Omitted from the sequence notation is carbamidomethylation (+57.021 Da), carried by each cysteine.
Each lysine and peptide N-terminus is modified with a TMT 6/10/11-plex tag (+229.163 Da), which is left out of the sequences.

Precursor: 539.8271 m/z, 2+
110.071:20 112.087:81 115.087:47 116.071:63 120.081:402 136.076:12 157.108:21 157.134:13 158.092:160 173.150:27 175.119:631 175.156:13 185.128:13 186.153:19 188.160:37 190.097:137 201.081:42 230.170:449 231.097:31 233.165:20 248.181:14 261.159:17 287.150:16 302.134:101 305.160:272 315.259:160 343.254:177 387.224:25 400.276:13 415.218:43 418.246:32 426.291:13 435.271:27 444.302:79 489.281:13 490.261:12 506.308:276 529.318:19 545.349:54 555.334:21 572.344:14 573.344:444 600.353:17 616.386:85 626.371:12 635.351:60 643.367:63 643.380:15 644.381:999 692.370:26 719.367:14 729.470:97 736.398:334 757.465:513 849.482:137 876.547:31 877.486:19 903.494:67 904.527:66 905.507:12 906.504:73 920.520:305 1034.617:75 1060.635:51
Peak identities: {"175.119": "y1", "435.271": "y3", "506.308": "y4", "635.351": "y5", "736.398": "y6", "343.254": "b1", "444.302": "b2", "573.344": "b3", "644.381": "b4", "757.465": "b5", "904.527": "b6", "157.108": "y1-H2O", "158.092": "y1-NH3", "305.160": "y2-NH3", "418.246": "y3-NH3", "489.281": "y4-NH3", "719.367": "y6-NH3", "426.291": "b2-H2O", "555.334": "b3-H2O", "626.371": "b4-H2O", "315.259": "a1", "545.349": "a3", "616.386": "a4", "729.470": "a5", "157.134": "internal AI-CO", "185.128": "internal AI", "231.097": "internal TE", "233.165": "internal IF-CO", "261.159": "internal IF", "302.134": "internal TEA", "415.218": "internal TEAI", "112.087": "imm(R-NH3)", "120.081": "imm(F)", "230.170": "cleaved tag"}
Peptide: ITEAIFR, probability 0.99
Formula: C47[13C]4H84N11[15N]O13
Precursor mass error: +1.0 ppm
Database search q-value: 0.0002
Taxon: Staphylococcus aureus
Neutral mass: 1077.640 Da
Residues the ladder does not order: none

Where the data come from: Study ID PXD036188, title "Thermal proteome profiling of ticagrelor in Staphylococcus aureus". The specimen is from Staphylococcus aureus. Recorded for this sample: tmt mix: ticagrelor doses and temperatures (2D thermal proteome profiling). The proteins underwent trypsin digestion. Measurements were performed with Q Exactive as the instrument.